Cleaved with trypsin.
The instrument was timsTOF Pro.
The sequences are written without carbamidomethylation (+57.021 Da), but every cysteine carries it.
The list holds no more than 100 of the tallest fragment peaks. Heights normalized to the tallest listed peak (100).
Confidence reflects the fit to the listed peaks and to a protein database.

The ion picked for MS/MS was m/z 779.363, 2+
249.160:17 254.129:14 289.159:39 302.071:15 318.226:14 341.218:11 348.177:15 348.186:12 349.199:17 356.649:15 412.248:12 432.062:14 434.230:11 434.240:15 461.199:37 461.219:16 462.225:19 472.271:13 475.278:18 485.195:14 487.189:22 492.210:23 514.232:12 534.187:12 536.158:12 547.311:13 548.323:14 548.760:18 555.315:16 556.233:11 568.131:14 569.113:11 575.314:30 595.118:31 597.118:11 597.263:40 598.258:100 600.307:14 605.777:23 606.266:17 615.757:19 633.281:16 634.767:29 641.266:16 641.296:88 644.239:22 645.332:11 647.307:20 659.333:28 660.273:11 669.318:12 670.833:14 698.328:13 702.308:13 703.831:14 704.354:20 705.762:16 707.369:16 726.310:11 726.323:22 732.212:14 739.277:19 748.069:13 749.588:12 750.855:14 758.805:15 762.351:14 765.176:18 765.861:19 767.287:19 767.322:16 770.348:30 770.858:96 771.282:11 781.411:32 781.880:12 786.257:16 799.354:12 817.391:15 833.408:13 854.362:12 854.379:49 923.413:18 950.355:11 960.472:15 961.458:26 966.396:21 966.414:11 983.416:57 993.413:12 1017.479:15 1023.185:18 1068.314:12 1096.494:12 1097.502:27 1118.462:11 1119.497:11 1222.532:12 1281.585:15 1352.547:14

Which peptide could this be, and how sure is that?
1) YLANIEQQHGN[Deamidated]GGR	99%

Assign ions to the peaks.
289.159 (y3), 461.199 (y5), 598.258 (y6), 726.323 (y7), 854.379 (y8), 983.416 (y9), 492.210 (y9^2), 1096.494 (y10), 548.760 (y10^2), 605.777 (y11^2), 1281.585 (y12), 641.296 (y12^2), 348.186 (b3), 462.225 (b4), 575.314 (b5), 704.354 (b6), 960.472 (b8), 966.396 (y9-NH3), 597.263 (y11-NH3^2), 249.160 (a2), 770.858 (precursor-NH3^2)

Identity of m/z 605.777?
That peak, m/z 605.777, is y11^2: the last 11 residues (NIEQQHGNGGR), charge 2+.

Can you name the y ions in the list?
y3, y5, y6, y7, y8, y9, y10, y11 and y12.